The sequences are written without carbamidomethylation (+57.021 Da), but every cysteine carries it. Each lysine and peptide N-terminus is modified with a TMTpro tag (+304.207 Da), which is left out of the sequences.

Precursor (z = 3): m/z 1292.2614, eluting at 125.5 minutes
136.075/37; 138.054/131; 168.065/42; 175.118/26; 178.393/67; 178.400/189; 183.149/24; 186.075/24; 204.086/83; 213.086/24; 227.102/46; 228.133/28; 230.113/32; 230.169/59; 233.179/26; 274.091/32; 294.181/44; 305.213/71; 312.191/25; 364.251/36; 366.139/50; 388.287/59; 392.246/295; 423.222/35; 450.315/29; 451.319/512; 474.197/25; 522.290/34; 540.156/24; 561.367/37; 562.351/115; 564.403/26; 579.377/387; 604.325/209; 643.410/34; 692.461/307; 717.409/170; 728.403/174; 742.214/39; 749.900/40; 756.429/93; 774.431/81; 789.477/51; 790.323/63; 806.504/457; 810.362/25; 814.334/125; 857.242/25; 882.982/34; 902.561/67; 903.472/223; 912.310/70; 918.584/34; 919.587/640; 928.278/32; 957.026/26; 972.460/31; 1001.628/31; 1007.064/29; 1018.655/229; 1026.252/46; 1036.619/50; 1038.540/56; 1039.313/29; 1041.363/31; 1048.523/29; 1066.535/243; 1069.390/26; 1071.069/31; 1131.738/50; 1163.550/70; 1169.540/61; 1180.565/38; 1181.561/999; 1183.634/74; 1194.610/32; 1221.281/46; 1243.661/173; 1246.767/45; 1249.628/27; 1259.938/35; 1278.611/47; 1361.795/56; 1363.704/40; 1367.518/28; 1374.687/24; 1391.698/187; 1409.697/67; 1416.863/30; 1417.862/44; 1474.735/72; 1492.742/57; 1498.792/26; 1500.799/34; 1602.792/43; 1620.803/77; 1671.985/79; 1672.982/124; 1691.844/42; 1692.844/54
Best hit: SPDLGEYDPLTQADS[Phospho]DES[Phospho]EDDLVLNLQK
How sure: 99%
Close rivals: n/a
PTMs: phosphorylation on S15 and phosphorylation on S18; Precursor error: +0.1 ppm; Measured neutral mass: 3873.762 Da
Ions assigned:
b8 1181.561
y5 919.587
y1 451.319
y4 806.504
y2 579.377
y3 692.461
b1 392.246
b7 1066.535
y6 1018.655
b6 903.472
b3 604.325
b10 1391.698
b4 717.409
y2-17 562.351
b5 774.431
b12 1620.803
b11-18 1474.735
whole tag 305.213
b8-18 1163.550
y5-17 902.561
b11 1492.742
y9 1361.795
a7 1038.540
b13 iso1 1692.844
y4-17 789.477
y7 1131.738
b9 1278.611
y8 1246.767
internal PLT-18 294.181
b12-18 1602.792
b13 1691.844
a10 1363.704
y2-18 561.367
immonium Y 136.075
a1 364.251
internal TQ 230.113
y6-17 1001.628
b7-18 1048.523
internal LN 228.133
internal PLT 312.191
internal PD 213.086

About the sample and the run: Species sampled: Homo sapiens. Experimental condition: extract: phosphopeptide enrichment (Fe-NTA). Proteins were digested with trypsin. MS/MS on Orbitrap Fusion Lumos, fragmentation by HCD.